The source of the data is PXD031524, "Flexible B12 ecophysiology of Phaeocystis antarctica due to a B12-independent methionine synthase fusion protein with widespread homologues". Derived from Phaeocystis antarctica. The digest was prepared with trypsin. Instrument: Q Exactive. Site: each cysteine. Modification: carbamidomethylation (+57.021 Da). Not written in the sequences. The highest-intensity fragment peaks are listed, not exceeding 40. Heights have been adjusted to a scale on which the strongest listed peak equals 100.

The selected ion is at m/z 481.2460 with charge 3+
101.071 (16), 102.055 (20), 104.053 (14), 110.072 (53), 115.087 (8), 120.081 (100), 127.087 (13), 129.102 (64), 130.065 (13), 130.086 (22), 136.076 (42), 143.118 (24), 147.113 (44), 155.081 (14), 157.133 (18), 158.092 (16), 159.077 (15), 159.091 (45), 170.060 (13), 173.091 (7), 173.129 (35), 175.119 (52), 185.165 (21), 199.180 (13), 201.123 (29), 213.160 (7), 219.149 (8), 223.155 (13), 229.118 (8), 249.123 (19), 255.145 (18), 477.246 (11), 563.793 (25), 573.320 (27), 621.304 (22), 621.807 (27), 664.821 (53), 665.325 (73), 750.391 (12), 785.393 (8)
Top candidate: ISDANRPDIGMPR (99%)
Mass error: +1.3 ppm
Matched intensity: 38%
Bonds covered: 6 of 12
Peak annotations:
175.12 y1
573.32 y5
785.39 y7
563.79 y10^2
621.30 y11^2
664.82 y12^2
201.12 b2
158.09 y1-17
255.15 y2-17
173.13 a2
104.05 imm M
621.81 y11^2 13C
665.33 y12^2 13C